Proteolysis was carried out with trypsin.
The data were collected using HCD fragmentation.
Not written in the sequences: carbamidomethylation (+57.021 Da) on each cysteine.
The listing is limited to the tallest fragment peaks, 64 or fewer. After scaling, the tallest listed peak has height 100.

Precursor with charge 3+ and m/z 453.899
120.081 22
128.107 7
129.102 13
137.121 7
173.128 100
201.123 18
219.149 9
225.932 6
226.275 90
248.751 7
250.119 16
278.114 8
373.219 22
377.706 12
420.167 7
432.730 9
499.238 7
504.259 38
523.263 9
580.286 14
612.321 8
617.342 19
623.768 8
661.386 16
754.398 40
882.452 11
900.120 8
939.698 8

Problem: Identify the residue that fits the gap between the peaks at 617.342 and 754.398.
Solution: The peaks are 137.056 apart, matching histidine (H) with residue mass 137.059.

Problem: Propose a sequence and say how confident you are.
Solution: TVNYQHIMPTR (secure, 99%)

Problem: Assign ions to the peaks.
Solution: 173.13 -> a2, 201.12 -> b2, 250.12 -> int NY-CO, 278.11 -> int NY, 373.22 -> y3, 377.71 -> y6++, 432.73 -> y7-H2O++, 504.26 -> y4, 523.26 -> y8++, 580.29 -> y9++, 617.34 -> y5, 754.40 -> y6, 882.45 -> y7

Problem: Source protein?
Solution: 60S ribosomal protein L27 (CHLRE_17g701650v5, A8IQC1, Chlamydomonas reinhardtii), residues 74 to 84.

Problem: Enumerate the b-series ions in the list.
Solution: b2.

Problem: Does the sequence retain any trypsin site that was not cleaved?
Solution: No missed sites.

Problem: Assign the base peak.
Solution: The peak at m/z 173.128 is a2: the first 2 residues (TV), charge 1+, minus CO.